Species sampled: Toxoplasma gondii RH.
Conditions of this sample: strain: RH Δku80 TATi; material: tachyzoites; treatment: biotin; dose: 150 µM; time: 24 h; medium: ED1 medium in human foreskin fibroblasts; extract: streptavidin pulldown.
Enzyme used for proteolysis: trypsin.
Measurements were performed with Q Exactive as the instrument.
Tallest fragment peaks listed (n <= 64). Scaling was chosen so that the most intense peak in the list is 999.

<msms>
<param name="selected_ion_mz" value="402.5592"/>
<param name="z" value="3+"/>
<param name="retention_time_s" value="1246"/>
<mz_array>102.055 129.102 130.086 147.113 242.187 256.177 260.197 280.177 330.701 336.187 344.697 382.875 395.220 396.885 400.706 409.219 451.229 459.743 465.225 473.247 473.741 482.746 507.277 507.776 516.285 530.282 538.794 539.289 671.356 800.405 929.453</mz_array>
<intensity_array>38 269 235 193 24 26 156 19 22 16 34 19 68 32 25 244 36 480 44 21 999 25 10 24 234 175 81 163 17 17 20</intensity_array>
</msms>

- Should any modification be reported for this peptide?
  Modifications to report: none.

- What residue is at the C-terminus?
  Lysine (K).

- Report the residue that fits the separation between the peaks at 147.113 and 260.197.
  The distance between the peaks is 113.084, which fits the residue mass of leucine or isoleucine (L/I), 113.084.

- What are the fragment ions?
  147.11: y1, 260.20: y2, 256.18: b2, 280.18: b4++, 344.70: b5++, 409.22: b6++, 473.74: b7++, 530.28: b8++, 129.10: y1-H2O, 130.09: y1-NH3, 242.19: y2-H2O, 671.36: b5-NH3, 336.19: b5-NH3++, 800.41: b6-NH3, 400.71: b6-NH3++, 929.45: b7-NH3, 465.23: b7-NH3++, 396.89: precursor-NH3+++, 102.06: E immonium

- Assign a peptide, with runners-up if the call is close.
  1) RVFREEELK [0.99]

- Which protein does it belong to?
  pyruvate carboxylase (BN1205_032410, V4YQK1), residues 379 to 387.

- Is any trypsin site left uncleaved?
  Yes, 2: after R1 and R4.